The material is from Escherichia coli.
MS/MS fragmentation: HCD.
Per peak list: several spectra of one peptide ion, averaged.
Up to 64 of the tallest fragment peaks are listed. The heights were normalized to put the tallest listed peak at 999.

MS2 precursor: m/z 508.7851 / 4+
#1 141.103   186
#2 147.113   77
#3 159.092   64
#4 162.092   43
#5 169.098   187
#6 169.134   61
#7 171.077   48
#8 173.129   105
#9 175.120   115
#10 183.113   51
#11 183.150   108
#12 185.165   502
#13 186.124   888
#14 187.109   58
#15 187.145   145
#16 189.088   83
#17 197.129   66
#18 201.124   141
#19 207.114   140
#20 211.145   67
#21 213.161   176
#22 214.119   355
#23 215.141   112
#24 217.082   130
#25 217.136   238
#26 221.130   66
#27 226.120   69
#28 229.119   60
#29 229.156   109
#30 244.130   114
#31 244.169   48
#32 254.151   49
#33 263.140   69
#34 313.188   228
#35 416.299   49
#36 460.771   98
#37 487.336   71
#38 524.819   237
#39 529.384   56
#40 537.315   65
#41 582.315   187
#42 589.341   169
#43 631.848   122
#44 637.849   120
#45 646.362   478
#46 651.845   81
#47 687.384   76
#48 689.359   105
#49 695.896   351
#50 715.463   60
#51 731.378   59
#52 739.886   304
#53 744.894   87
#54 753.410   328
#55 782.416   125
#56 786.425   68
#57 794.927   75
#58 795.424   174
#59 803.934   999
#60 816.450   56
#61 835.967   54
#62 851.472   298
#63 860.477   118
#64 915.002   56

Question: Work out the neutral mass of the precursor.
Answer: 2031.111 Da, where the mass equals 4 times (m/z − 1.00728).

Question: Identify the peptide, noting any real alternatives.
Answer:
#1 NVVITDVNEYRLELARK (99%)

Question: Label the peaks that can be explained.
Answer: 147.11 is y1; 185.17 is internal VI-28; 186.12 is a2; 187.15 is internal IT-28; 189.09 is internal TD-28; 197.13 is internal IT-18; 213.16 is internal VI; 214.12 is b2; 215.14 is internal IT; 217.08 is internal TD; 313.19 is b3; 487.34 is y4; 524.82 is y8^2+; 589.34 is y9^2+; 637.85 is y10-17^2+; 646.36 is y10^2+; 687.38 is y11-17^2+; 695.90 is y11^2+; 744.89 is y12-17^2+; 753.41 is y12^2+; 794.93 is y13-18^2+; 795.42 is y13-17^2+; 803.93 is y13^2+; 851.47 is y14-18^2+; 860.48 is y14^2+

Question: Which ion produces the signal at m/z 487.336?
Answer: Identity of m/z 487.336: y4 - the last 4 residues (LARK), charge 1+.

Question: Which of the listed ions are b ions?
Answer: b2 and b3.

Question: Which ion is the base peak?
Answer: At m/z 803.934: y13^2+, corresponding to the last 13 residues (TDVNEYRLELARK), charge 2+.